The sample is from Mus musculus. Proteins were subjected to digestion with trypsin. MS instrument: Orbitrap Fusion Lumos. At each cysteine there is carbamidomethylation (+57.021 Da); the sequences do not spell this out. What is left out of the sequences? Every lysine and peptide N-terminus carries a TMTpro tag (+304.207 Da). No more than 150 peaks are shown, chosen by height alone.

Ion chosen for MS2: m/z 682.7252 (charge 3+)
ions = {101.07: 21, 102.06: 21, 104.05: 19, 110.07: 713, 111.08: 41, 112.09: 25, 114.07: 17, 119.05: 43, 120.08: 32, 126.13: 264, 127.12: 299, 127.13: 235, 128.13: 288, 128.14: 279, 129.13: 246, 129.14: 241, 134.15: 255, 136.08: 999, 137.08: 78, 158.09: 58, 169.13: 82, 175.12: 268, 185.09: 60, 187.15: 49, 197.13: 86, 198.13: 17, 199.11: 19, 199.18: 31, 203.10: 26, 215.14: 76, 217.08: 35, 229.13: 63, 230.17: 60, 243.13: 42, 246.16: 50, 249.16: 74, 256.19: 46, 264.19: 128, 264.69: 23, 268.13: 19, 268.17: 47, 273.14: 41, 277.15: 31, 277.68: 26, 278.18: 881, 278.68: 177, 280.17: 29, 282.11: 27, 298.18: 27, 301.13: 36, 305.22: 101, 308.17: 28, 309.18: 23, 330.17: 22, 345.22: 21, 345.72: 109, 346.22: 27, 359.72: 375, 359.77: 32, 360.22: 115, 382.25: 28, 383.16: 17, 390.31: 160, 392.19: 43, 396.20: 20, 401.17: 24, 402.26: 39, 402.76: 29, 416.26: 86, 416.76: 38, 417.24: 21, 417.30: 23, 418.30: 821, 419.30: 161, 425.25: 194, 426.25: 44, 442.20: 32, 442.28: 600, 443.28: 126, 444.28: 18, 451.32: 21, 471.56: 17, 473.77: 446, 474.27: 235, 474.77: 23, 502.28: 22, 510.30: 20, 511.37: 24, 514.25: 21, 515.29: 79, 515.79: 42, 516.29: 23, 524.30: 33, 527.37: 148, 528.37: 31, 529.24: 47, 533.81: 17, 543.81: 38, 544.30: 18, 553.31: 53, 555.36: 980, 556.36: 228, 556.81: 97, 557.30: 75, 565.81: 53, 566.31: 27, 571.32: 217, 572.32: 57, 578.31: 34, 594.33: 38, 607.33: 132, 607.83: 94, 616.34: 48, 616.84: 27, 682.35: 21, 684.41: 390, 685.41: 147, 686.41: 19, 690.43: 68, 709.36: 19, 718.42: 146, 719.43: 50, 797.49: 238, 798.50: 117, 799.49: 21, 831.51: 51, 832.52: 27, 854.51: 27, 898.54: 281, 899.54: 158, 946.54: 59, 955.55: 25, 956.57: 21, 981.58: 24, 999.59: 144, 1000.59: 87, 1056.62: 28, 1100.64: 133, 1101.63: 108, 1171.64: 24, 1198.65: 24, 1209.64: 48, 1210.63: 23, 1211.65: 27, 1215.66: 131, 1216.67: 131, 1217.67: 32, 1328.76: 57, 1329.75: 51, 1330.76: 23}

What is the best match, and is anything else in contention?
IHYLDTTTLIEPVAR (prob. 99%)

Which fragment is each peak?
175.12 [y1] | 246.16 [y2] | 345.22 [y3] | 442.28 [y4] | 571.32 [y5] | 684.41 [y6] | 797.49 [y7] | 898.54 [y8] | 999.59 [y9] | 1100.64 [y10] | 1215.66 [y11] | 418.30 [b1] | 555.36 [b2] | 278.18 [b2^2] | 718.42 [b3] | 359.72 [b3^2] | 831.51 [b4] | 416.26 [b4^2] | 946.54 [b5] | 473.77 [b5^2] | 524.30 [b6^2] | 158.09 [y1-NH3] | 229.13 [y2-NH3] | 425.25 [y4-NH3] | 553.31 [y5-H2O] | 981.58 [y9-H2O] | 515.29 [b6-H2O^2] | 565.81 [b7-H2O^2] | 616.34 [b8-H2O^2] | 390.31 [a1] | 527.37 [a2] | 690.43 [a3] | 169.13 [PV-CO internal] | 185.09 [TT-H2O internal] | 187.15 [TL-CO internal] | 197.13 [PV internal] | 203.10 [TT internal] | 215.14 [TL internal] | 217.08 [DT internal] | 243.13 [IE internal] | 249.16 [YL-CO internal] | 268.17 [PVA internal] | 273.14 [HY-CO internal] | 277.15 [YL internal] | 301.13 [HY internal] | 392.19 [YLD internal] | 529.24 [HYLD internal] | 102.06 [imm(E)] | 110.07 [imm(H)] | 112.09 [imm(R-NH3)] | 136.08 [imm(Y)] | 305.22 [tag ion] | 126.13 [reporter] | 127.12 [reporter] | 127.13 [reporter] | 128.13 [reporter] | 128.14 [reporter] | 129.13 [reporter] | 129.14 [reporter] | 134.15 [reporter] | 111.08 [imm(H) M+1] | 137.08 [imm(Y) M+1] | 198.13 [PV internal M+1] | 278.68 [b2^2 M+1] | 360.22 [b3^2 M+1] | 416.76 [b4^2 M+1] | 419.30 [b1 M+1] | 426.25 [y4-NH3 M+1] | 443.28 [y4 M+1] | 444.28 [y4 M+2] | 474.27 [b5^2 M+1] | 474.77 [b5^2 M+2] | 528.37 [a2 M+1] | 556.36 [b2 M+1] | 572.32 [y5 M+1] | 616.84 [b8-H2O^2 M+1] | 685.41 [y6 M+1] | 686.41 [y6 M+2] | 719.43 [b3 M+1] | 798.50 [y7 M+1] | 799.49 [y7 M+2] | 832.52 [b4 M+1] | 899.54 [y8 M+1] | 1000.59 [y9 M+1] | 1101.63 [y10 M+1] | 1216.67 [y11 M+1] | 1217.67 [y11 M+2]

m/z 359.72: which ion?
m/z 359.72 = b3^2; the first 3 residues (IHY), charge 2+.

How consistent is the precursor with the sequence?
Error +2.7 ppm vs. calculated m/z 682.7233.